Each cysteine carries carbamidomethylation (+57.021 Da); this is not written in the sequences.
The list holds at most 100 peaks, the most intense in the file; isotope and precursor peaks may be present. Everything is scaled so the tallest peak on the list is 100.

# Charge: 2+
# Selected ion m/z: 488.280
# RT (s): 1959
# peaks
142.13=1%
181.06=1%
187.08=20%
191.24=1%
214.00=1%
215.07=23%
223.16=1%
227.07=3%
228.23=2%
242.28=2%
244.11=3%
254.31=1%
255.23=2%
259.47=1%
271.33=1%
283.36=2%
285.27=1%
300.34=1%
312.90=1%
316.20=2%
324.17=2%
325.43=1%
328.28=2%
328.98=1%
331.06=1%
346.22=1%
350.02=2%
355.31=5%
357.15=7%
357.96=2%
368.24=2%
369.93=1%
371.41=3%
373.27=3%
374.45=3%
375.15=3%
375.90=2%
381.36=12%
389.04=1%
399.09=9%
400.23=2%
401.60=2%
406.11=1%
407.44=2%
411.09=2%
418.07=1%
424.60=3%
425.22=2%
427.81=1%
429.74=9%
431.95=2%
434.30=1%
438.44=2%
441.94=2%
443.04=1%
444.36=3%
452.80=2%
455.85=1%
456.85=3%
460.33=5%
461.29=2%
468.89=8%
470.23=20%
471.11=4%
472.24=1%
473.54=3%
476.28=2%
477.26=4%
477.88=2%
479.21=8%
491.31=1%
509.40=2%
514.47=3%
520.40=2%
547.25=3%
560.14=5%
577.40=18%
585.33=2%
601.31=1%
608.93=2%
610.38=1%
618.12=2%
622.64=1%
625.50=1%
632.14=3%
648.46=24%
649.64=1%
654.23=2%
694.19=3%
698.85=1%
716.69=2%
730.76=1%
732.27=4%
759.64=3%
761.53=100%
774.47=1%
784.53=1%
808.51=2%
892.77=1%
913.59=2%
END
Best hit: TILAGFEPK (0.99)
Molecular formula: C46H74N10O13; Calculated monoisotopic mass: 974.5437 Da; Intensity explained: 54%; Bond coverage: 6 of 8; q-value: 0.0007; Measured neutral mass: 974.545 Da; Cleavage: one end was not made by the enzyme; Stretches of unproven order: T1-I2, P8-K9
Fragment annotation: a2 = 187.08; b2 = 215.07; y2-NH3 = 227.07; y2 = 244.11; b3 = 328.28; y3-H2O = 355.31; y3 = 373.27; y7^2 or b4-H2O = 381.36; b4 = 399.09; b4 13C = 400.23; y4 = 520.40; y5 = 577.40; b6-H2O = 585.33; y6 = 648.46; y6 13C = 649.64; b7 = 732.27; y7 = 761.53

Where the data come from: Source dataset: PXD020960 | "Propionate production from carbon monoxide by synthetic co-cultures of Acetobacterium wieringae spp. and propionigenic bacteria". Organisms in this study: Acetobacterium wieringae and Anaerotignum neopropionicum DSM 3847. Experimental condition: strain: Acetobacterium wieringae strain JM + Anaerotignum neopropionicum DSM 3847; material: cell pellet; treatment: carbon monoxide with 20 mM acetate; medium: basal medium with 1 mM formate, 0.1 g/L yeast extract, 20 mM acetate, CO/N2/CO2 (50:30:20) headspace; time: day 15; extract: SDS lysate, in-gel trypsin digest; fraction: gel slice 3. Proteolysis: trypsin. The instrument in this experiment was LTQ Orbitrap; ions were fragmented by CID. Low-resolution MS/MS; allow 0.5 m/z on fragment masses.